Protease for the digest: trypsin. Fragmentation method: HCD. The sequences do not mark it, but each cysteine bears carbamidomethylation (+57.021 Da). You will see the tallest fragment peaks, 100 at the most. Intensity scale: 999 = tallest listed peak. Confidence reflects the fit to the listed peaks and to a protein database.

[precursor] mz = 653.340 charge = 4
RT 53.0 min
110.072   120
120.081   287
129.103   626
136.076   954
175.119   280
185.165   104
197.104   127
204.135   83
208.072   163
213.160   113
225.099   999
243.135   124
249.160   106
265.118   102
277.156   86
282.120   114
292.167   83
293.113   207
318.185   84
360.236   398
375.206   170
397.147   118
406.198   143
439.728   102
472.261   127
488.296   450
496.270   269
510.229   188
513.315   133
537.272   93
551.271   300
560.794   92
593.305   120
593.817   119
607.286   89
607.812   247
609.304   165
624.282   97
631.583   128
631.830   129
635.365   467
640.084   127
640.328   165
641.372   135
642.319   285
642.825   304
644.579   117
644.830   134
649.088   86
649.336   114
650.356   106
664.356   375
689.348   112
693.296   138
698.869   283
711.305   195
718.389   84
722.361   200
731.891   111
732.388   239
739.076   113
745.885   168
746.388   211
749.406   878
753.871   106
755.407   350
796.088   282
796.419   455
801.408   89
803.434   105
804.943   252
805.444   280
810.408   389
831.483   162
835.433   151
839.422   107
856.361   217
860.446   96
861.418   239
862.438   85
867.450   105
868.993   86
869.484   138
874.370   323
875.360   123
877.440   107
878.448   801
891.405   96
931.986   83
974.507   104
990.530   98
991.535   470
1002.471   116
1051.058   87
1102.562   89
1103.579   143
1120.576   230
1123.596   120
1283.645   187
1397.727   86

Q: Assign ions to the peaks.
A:
  175.12 y1 +R
  360.24 y3 +GK
  488.30 y4 +Q
  635.37 y5 +F
  318.19 y5++
  749.41 y6 +N
  375.21 y6++
  878.45 y7 +E
  439.73 y7++
  991.54 y8 +L
  496.27 y8++
  1120.58 y9 +E
  560.79 y9++
  1283.65 y10 +Y
  642.32 y10++
  698.87 y11++ +L
  755.41 y12++ +I
  804.94 y13++ +V
  868.99 y14++ +K
  1051.06 y18++
  796.09 y21+++ +GDL
  631.58 y22++++ +H
  225.10 b2 +SH
  282.12 b3 +G
  397.15 b4 +D
  510.23 b5 +L
  711.31 b8 +GGS
  874.37 b9 +Y
  1002.47 b10 +K
  551.27 b11++ +V
  607.81 b12++ +I
  664.36 b13++ +L
  745.89 b14++ +Y
  810.41 b15++ +E
  860.45 y7-H2O
  861.42 y7-NH3
  974.51 y8-NH3
  1102.56 y9-H2O
  693.30 b8-H2O
  856.36 b9-H2O
  801.41 b15-H2O++
  197.10 a2
  649.09 parent-NH3++++
  185.17 internal VI-CO
  213.16 internal VI
  243.14 internal EL
  249.16 internal LY-CO
  265.12 internal YE-CO
  277.16 internal LY
  292.17 internal YK
  293.11 internal YE
  406.20 internal LYE
  110.07 Imm-H
  120.08 Imm-F
  136.08 Imm-Y
  631.83 y22++++ isotope
  642.83 y10++ isotope
  649.34 parent-NH3++++ isotope
  746.39 b14++ isotope
  796.42 y21+++ isotope
  805.44 y13++ isotope

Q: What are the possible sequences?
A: SHGDLGGSYKVILYELENFQGKR (99%)